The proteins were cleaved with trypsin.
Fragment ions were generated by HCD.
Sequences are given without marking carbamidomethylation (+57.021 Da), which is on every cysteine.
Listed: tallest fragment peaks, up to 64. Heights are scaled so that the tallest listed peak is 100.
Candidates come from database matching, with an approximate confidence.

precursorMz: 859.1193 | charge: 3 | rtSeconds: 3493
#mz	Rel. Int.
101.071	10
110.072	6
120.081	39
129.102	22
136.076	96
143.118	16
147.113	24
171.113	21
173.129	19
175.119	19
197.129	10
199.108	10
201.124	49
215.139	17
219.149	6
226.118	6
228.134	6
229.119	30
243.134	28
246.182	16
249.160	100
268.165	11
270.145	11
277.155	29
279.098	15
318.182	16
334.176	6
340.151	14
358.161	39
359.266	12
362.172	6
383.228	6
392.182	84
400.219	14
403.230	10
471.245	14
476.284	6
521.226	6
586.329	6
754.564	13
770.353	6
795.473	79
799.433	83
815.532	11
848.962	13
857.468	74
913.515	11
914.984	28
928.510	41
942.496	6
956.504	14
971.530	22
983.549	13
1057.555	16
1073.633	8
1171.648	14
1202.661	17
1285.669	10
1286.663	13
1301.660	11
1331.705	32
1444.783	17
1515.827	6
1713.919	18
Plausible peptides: {"LYDLELDPTALEEEEKQSLLVK": "almost certain, 99%"}
Mods: none | Calculated monoisotopic mass: 2574.3316 Da | Error: +1.7 ppm | Cleavages seen: 13 of 21 | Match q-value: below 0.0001 | Protein's organism: Homo sapiens | Neutral mass: 2574.336 Da | Order not fixed by the main ion series: L1-Y2, L4-E5, P8-T9, K16-L19
Peak labels:
249.160: a2
136.076: immonium Y
392.182: b3
857.468: y15 2+
201.124: int(SL)
358.161: int(DLE)
1331.705: y11
229.119: int(DL)
277.155: b2
914.984: y16 2+
243.134: int(LE)
147.113: y1
129.102: y1-H2O
971.530: y17 2+
171.113: int(PT-CO)
173.129: int(SL-CO)
1713.919: y15
215.139: int(LE-CO)
1444.783: y12
1202.661: y10
246.182: y2
279.098: int(YD)
471.245: int(DLEL)
340.151: int(DLE-H2O)
848.962: y15-NH3 2+
359.266: y3
815.532: y7
270.145: int(PTA)
199.108: int(PT)
101.071: immonium Q
383.228: int(PTAL)
521.226: int(YDLE)
1515.827: y13